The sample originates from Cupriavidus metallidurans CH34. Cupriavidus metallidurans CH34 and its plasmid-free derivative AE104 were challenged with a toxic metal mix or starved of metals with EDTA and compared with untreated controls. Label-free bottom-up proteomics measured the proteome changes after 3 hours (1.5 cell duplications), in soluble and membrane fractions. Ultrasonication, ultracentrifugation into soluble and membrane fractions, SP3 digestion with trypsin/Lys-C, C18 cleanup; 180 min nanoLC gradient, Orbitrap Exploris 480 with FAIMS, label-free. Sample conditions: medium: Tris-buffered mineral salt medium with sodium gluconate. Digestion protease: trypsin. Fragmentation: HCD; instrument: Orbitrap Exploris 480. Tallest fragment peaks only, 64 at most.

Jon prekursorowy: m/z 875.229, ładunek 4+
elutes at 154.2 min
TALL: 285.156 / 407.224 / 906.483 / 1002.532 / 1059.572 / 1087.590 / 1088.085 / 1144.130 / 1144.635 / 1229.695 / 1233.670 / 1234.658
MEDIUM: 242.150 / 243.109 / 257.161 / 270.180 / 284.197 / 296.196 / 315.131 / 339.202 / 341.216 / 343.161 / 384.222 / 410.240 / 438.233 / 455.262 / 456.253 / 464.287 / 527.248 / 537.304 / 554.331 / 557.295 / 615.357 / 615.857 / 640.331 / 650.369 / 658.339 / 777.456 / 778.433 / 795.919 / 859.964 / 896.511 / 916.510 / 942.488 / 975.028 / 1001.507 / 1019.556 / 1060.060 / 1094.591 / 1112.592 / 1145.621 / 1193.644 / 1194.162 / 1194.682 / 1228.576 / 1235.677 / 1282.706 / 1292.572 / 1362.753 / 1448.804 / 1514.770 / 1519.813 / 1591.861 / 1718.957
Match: GNLVAVITNGTAVLGLGDIGAAASKPVMEGK[Carboxymethyl]AGLFK - 0.30
Peak annotations:
| m/z | ion |
|---|---|
| 464.29 | y4 |
| 778.43 | y7 |
| 1234.66 | y11 |
| 1362.75 | y12 |
| 1591.86 | y15 |
| 1059.57 | y21^2 |
| 1088.09 | y22^2 |
| 1144.64 | y23^2 |
| 1194.16 | y24^2 |
| 1229.70 | y25^2 |
| 285.16 | b3 |
| 384.22 | b4 |
| 455.26 | b5 |
| 554.33 | b6 |
| 438.23 | b5-NH3 |
| 537.30 | b6-NH3 |
| 1094.59 | b12-NH3 |
| 1193.64 | b13-NH3 |
| 257.16 | a3 |
| 242.15 | internal-IGA |
| 270.18 | internal-VAV |
| 284.20 | internal-LVA |
| 343.16 | internal-GLGD |